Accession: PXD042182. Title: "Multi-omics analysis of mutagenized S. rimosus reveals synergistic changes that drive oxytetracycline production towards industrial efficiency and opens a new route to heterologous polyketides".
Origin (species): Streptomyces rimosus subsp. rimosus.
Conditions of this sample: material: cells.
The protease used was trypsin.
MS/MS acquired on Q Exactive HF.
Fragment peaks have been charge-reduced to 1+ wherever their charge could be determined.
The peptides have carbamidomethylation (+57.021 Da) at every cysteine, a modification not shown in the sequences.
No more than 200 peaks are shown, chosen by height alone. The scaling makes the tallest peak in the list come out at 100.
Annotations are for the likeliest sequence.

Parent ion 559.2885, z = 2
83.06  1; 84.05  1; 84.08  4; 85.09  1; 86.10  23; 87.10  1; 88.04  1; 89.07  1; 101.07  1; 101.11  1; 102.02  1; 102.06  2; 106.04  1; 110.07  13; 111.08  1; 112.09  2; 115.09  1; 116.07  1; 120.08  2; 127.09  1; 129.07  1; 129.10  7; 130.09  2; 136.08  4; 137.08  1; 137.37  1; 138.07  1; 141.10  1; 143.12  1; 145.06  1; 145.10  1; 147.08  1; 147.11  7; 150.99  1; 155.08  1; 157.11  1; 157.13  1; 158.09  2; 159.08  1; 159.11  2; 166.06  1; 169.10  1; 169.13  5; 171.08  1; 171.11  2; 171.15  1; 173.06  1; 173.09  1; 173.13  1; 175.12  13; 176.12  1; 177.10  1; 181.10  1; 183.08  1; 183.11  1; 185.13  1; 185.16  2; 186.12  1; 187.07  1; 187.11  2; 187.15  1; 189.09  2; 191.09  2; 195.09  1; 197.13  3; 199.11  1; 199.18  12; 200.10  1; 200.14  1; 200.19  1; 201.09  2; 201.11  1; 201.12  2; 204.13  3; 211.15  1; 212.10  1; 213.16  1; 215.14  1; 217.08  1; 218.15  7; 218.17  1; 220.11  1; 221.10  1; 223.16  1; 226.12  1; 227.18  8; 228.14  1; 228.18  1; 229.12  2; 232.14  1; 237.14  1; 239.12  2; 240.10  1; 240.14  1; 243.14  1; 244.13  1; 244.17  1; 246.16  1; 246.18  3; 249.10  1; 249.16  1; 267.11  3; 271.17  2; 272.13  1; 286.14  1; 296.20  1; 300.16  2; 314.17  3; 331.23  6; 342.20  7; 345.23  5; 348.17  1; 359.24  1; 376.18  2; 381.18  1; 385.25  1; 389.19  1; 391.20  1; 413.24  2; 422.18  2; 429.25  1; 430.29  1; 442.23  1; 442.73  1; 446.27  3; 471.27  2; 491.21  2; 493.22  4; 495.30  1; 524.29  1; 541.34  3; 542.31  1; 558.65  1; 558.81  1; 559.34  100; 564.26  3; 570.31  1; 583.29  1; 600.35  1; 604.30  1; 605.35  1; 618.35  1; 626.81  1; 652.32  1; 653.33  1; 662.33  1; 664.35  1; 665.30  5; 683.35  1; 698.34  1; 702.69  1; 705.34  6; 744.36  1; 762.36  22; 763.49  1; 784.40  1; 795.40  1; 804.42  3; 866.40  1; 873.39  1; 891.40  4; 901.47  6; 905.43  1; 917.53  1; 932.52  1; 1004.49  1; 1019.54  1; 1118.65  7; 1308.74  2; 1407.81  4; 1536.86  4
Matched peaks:
| m/z | ion |
|---|---|
| 175.12 | y1+ |
| 422.18 | y3+ |
| 493.22 | y4+ |
| 564.26 | y5+ |
| 665.30 | y6+ |
| 762.36 | y7+ |
| 891.40 | y8+ |
| 1004.49 | y9+ |
| 227.18 | b2+ |
| 157.11 | y1-H2O+ |
| 158.09 | y1-NH3+ |
| 873.39 | y8-H2O+ |
| 199.18 | a2+ |
| 226.12 | internal-TAA-H2O |
| 244.13 | internal-TAA |
| 84.05 | imm E-H2O |
| 86.10 | imm L/I |
| 102.06 | imm E |
| 112.09 | imm R-NH3 |
| 87.10 | imm L/I isotope |
| 176.12 | y1+ isotope |
| 200.19 | a2+ isotope |
| 228.18 | b2+ isotope |
Ranked matches:
1. LLEPTAASCR	high, 99%
Modified residues: only the fixed ones
Formula: C46H80N14O16S
Calculated mass: 1116.5597 Da
Precursor mass error: +2.4 ppm
Backbone bonds with an ion: 8 of 9
Protein match: Glutamate synthase (NADPH) large chain (gltB1, A0ABY3ZAX9)
Protein positions: 565-574
Species: Streptomyces rimosus
Neutral mass: 1116.562 Da
Cleavage: one end was not made by the enzyme
Order not shown by the fragments: S8-C9